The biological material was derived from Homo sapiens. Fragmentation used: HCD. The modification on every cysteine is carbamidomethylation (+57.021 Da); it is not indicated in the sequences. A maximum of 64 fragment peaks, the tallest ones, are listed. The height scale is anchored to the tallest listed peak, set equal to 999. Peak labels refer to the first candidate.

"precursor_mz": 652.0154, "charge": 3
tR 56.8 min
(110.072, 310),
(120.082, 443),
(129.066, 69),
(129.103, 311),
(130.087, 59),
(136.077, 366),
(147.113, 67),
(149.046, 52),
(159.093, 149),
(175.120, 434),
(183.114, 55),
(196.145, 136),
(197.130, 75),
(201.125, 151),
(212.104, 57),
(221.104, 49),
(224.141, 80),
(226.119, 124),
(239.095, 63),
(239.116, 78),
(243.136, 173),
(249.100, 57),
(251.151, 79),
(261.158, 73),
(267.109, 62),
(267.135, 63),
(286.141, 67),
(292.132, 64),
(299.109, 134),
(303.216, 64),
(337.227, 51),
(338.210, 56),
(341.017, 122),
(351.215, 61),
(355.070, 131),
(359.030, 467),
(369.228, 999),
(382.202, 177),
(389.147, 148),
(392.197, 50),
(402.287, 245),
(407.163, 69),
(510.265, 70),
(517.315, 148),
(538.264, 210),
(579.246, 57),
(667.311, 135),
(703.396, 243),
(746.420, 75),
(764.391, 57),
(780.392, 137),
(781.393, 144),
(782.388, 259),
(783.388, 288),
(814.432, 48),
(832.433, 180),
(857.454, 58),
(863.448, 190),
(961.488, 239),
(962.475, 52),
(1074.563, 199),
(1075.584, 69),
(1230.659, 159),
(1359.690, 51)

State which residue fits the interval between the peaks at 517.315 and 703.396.
It works out to 186.081, which fits tryptophan (W) (residue mass 186.079).

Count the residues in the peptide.
A total of 16 residues.

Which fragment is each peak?
110.072: imm H
159.093: imm W
175.120: y1
224.141: b2-H2O
303.216: y2
337.227: b3-H2O
338.210: b3-NH3
382.202: b7-H2O 2+
402.287: y3
517.315: y4
703.396: y5
764.391: b7-NH3
814.432: y6-H2O
832.433: y6
863.448: b8-NH3
961.488: y7
1074.563: y8
1230.659: y10

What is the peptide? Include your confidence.
QLLMTHGVLEEWDVKR (99%)

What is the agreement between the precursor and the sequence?
With a calculated m/z of 652.0120, the error comes to +5.2 ppm.

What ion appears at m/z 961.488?
At m/z 961.488 the ion is y7, which denotes the last 7 residues (EEWDVKR), charge 1+.